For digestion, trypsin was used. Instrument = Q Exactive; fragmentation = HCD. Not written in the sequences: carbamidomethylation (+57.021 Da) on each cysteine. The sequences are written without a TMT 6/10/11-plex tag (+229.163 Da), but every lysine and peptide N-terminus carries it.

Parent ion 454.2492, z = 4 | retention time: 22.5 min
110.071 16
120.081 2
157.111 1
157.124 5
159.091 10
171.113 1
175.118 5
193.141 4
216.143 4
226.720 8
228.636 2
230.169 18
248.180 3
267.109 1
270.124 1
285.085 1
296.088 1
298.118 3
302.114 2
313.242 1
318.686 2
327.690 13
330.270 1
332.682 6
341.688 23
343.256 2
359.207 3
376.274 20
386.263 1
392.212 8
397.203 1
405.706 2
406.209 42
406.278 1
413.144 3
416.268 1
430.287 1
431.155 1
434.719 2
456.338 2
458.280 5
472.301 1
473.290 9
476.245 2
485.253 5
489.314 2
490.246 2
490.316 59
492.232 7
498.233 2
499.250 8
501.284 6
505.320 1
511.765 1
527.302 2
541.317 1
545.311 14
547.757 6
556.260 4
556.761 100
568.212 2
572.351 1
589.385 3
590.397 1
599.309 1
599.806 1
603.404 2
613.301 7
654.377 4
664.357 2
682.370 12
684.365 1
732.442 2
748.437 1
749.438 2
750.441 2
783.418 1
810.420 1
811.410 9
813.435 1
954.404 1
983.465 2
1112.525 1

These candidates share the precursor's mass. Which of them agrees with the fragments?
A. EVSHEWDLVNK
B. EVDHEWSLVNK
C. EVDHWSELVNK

EVSHEWDLVNK, labeled A.

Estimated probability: 99%
Fragment matches: immonium H at 110.07, immonium W at 159.09, tag ion at 230.17, int(HE) at 267.11, int(WD) at 302.11, b_4-18^2+ at 332.68, b_4^2+ at 341.69, b_1 at 359.21, y_1 at 376.27, b_5-18^2+ at 397.20, b_5^2+ at 406.21, int(EWD-18) at 413.14, a_2 at 430.29, int(EWD) at 431.16, b_2 at 458.28, y_2-18 at 472.30, y_2-17 at 473.29, b_6-18^2+ at 490.25, y_2 at 490.32, b_6^2+ at 499.25, b_3-18 at 527.30, b_3 at 545.31, b_7-18^2+ at 547.76, b_7^2+ at 556.76, int(HEWD) at 568.21, y_3 at 589.39, y_3 13C at 590.40, b_8^2+ at 613.30, a_4 at 654.38, b_4-18 at 664.36, b_4 at 682.37, a_5 at 783.42, b_5 at 811.41, b_7 at 1112.53